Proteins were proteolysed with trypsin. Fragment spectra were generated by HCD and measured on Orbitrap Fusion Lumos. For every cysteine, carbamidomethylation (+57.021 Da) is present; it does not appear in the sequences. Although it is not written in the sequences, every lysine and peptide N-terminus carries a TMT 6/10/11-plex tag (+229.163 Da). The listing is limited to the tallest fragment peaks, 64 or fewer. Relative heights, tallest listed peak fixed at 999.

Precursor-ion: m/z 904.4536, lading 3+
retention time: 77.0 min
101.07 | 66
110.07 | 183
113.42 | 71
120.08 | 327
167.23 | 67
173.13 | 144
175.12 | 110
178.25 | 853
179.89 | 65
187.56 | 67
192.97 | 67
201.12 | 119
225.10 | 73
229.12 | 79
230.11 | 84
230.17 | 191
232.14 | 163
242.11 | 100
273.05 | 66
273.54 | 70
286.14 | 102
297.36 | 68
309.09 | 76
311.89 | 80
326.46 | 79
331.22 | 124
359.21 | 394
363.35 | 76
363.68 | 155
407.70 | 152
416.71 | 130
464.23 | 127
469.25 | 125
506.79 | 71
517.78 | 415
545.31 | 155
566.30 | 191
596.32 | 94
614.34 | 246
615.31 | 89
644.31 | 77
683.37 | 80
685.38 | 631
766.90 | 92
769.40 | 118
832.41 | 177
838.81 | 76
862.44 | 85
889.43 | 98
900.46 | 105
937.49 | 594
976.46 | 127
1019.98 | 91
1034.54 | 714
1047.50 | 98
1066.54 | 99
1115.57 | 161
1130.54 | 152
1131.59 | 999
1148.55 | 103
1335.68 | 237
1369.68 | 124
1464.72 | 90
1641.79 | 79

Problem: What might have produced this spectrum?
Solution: EPGTAM[+15.9949]GSATVEGFPPPASHAIEGR - 99%

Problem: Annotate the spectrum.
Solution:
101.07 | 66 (?)
110.07 | 183 (immonium H)
113.42 | 71 (?)
120.08 | 327 (immonium F)
167.23 | 67 (?)
173.13 | 144 (internal TV-CO)
175.12 | 110 (y1)
178.25 | 853 (?)
179.89 | 65 (?)
187.56 | 67 (?)
192.97 | 67 (?)
201.12 | 119 (internal TV)
225.10 | 73 (internal SH)
229.12 | 79 (internal VE)
230.11 | 84 (internal GTA)
230.17 | 191 (cleaved tag)
232.14 | 163 (y2)
242.11 | 100 (?)
273.05 | 66 (?)
273.54 | 70 (?)
286.14 | 102 (internal VEG)
297.36 | 68 (?)
309.09 | 76 (?)
311.89 | 80 (?)
326.46 | 79 (?)
331.22 | 124 (a1)
359.21 | 394 (b1)
363.35 | 76 (?)
363.68 | 155 (?)
407.70 | 152 (?)
416.71 | 130 (?)
464.23 | 127 (internal PASHA)
469.25 | 125 (y9^2)
506.79 | 71 (?)
517.78 | 415 (y10^2)
545.31 | 155 (y5)
566.30 | 191 (y11^2)
596.32 | 94 (b4-H2O)
614.34 | 246 (b4)
615.31 | 89 (?)
644.31 | 77 (?)
683.37 | 80 (?)
685.38 | 631 (b5)
766.90 | 92 (?)
769.40 | 118 (y7)
832.41 | 177 (b6)
838.81 | 76 (?)
862.44 | 85 (?)
889.43 | 98 (b7)
900.46 | 105 (?)
937.49 | 594 (y9)
976.46 | 127 (b8)
1019.98 | 91 (?)
1034.54 | 714 (y10)
1047.50 | 98 (b9)
1066.54 | 99 (?)
1115.57 | 161 (?)
1130.54 | 152 (b10-H2O)
1131.59 | 999 (y11)
1148.55 | 103 (b10)
1335.68 | 237 (y13)
1369.68 | 124 (b13-CH4SO)
1464.72 | 90 (y14)
1641.79 | 79 (?)